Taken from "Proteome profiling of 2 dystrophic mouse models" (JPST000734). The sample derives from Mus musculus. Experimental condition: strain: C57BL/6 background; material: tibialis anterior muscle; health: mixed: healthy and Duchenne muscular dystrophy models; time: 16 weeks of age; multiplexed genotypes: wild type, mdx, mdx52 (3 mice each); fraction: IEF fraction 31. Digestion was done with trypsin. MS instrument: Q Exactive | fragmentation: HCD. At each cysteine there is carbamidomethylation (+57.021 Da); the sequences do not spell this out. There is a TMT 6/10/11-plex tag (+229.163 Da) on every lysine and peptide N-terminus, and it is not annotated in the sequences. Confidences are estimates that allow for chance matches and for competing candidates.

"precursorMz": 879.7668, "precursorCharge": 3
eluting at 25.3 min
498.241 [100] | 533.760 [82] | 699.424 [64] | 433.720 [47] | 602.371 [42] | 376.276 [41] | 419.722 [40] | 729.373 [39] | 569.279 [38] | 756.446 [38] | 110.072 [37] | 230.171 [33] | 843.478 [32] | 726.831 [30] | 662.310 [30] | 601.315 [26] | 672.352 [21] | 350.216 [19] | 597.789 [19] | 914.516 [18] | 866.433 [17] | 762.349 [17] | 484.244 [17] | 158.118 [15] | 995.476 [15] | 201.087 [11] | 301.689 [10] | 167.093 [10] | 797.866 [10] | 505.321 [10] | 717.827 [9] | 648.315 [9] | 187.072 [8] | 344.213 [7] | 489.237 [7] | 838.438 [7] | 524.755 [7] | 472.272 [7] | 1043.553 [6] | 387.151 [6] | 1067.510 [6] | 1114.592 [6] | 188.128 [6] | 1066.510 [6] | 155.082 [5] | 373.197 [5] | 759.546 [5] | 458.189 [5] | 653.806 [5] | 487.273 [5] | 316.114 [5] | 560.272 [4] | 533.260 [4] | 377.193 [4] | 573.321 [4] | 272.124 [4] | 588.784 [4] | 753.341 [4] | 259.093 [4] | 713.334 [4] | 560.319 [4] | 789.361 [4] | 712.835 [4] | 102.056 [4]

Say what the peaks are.
b7^2 at 498.241 | b8^2 at 533.760 | y4 at 699.424 | b6^2 at 433.720 | y3 at 602.371 | y1 at 376.276 | b5 at 729.373 | b9^2 at 569.279 | y5 at 756.446 | Imm-H at 110.072 | tag ion at 230.171 | y6 at 843.478 | b12^2 at 726.831 | b11^2 at 662.310 | b3 at 601.315 | b4 at 672.352 | y4^2 at 350.216 | b10^2 at 597.789 | y7 at 914.516 | b6 at 866.433 | b13^2 at 762.349 | b7 at 995.476 | internal EA at 201.087 | y3^2 at 301.689 | b14^2 at 797.866 | y2 at 505.321 | b12-H2O^2 at 717.827 | internal GE at 187.072 | b1 at 344.213 | b7-H2O^2 at 489.237 | a6 at 838.438 | b8-H2O^2 at 524.755 | b2 at 472.272 | y8 at 1043.553 | internal AGEE at 387.151 | b8 13C at 1067.510 | y9 at 1114.592 | b8 at 1066.510 | internal GP at 155.082 | internal GEE at 316.114 | b9-H2O^2 at 560.272 | a3 at 573.321 | internal EAA at 272.124 | b10-H2O^2 at 588.784 | b13-H2O^2 at 753.341 | internal EE at 259.093 | b14-NH3^2 at 789.361 | Imm-E at 102.056

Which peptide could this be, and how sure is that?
{"NQEAGHEAAGEEAAEASGPPEK": "99%"}

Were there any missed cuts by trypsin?
Missed sites: 0.

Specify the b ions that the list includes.
b1, b2, b3, b4, b5, b6, b7, b8, b9, b10, b11, b12, b13 and b14.

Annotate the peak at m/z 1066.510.
The peak at m/z 1066.510 is the ion b8, which here means the first 8 residues (NQEAGHEA), charge 1+.

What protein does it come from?
Cell growth-regulating nucleolar protein (Lyar, Q08288), residues 223 to 244.